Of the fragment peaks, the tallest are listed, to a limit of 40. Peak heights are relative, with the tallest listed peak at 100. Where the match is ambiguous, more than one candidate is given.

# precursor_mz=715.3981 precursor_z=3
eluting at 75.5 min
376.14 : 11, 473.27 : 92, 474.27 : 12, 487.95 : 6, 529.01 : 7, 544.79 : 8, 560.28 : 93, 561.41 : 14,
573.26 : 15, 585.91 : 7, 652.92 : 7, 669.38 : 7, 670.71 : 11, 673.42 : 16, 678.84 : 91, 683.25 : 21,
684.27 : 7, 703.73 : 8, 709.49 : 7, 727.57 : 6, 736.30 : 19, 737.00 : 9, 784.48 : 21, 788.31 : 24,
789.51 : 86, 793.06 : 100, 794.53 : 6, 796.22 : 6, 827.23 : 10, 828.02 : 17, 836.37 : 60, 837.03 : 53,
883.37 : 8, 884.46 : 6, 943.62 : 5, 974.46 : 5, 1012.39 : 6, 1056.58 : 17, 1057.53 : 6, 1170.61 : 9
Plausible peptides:
1. [TMT6plex]-MVISEPGLNWDISPK[TMT6plex] (99%)
Mods: a TMT 6/10/11-plex tag on the N-terminus and a TMT 6/10/11-plex tag on K15
Molecular formula: C92[13C]8H160N20[15N]2O27S
Calculated mass: 2143.1753 Da
Cleavages seen: 10 of 14
Protein: Little elongation complex subunit 2 (ICE2, Q659A1)
Location: 5-19
Species: Homo sapiens
Ions assigned: 793.06 (b12(2+)), 560.28 (y3), 473.27 (y2), 678.84 (b10(2+) or y10(2+)), 789.51 (b5), 836.37 (b13(2+)), 788.31 (y5), 736.30 (b11(2+)), 1056.58 (b8), 673.42 (y4), 573.26 (b3), 561.41 (y3 isotope), 474.27 (y2 isotope), 376.14 (y1), 1170.61 (b9), 544.79 (y7(2+)), 883.37 (y14-H2O(2+)), 585.91 (b9(2+)), 669.38 (y10-H2O(2+)), 529.01 (b8(2+)), 709.49 (prec-H2O(3+)), 727.57 (b11-H2O(2+)), 487.95 (y6(2+)), 1057.53 (b8 isotope), 943.62 (b7), 974.46 (y6)

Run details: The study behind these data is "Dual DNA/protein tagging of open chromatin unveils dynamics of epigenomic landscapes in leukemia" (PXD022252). Material from Homo sapiens was analysed. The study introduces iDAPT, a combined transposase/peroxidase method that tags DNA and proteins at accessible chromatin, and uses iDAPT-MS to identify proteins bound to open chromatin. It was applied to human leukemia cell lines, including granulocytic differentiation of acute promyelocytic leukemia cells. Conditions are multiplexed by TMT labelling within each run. Conditions of this sample: material: nuclear lysate; extract: streptavidin enrichment of biotin-tagged chromatin proteins. Peptides were generated by digestion with trypsin. Measured on LTQ Orbitrap (CID). Low-resolution MS/MS; allow 0.5 m/z on fragment masses.